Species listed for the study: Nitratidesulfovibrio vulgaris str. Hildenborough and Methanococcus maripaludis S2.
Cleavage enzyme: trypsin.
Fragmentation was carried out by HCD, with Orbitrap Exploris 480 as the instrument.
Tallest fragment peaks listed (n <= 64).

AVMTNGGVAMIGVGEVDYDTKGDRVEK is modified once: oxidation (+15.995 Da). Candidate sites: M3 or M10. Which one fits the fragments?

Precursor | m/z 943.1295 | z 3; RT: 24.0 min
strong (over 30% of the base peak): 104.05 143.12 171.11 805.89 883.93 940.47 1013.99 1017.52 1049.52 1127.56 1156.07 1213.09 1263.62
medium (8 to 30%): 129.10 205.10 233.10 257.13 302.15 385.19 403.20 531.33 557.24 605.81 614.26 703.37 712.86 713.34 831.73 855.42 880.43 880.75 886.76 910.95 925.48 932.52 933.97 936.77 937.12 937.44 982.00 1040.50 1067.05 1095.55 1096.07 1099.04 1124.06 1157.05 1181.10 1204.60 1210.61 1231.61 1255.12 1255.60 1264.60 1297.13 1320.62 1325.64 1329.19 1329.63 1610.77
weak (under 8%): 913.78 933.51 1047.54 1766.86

With the modification on M10 there is a fit to y19++ at 1049.52, y22++ at 1156.07 and y24++ at 1263.62; with it on M3 there is not. The position is M10, as in AVMTNGGVAM(+15.99)IGVGEVDYDTKGDRVEK.

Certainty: confident
Labelled peaks: 104.05: imm(M), 129.10: y1-H2O, 143.12: a2, 171.11: b2, 205.10: int. MT-CO, 233.10: int. MT, 302.15: b3, 385.19: b4-H2O, 403.20: b4, 531.33: y4, 557.24: b6-NH3, 605.81: y10++, 614.26: b7-NH3, 703.37: y6, 712.86: y12++, 805.89: y14++, 855.42: y15++, 883.93: y16++, 932.52: y8, 937.12: p-H2O+++, 937.44: p-NH3+++, 940.47: y17++, 982.00: y18-CH4SO++, 1013.99: y18++, 1017.52: y19-CH4SO++, 1040.50: y19-H2O++, 1047.54: y9, 1049.52: y19++, 1067.05: y20-CH4SO++, 1099.04: y20++, 1127.56: y21++, 1156.07: y22++, 1181.10: y23-CH4SO++, 1210.61: y10, 1213.09: y23++, 1231.61: y24-CH4SO++, 1255.12: y24-NH3++, 1263.62: y24++, 1320.62: y25-NH3++, 1325.64: y11, 1610.77: y14, 1766.86: y16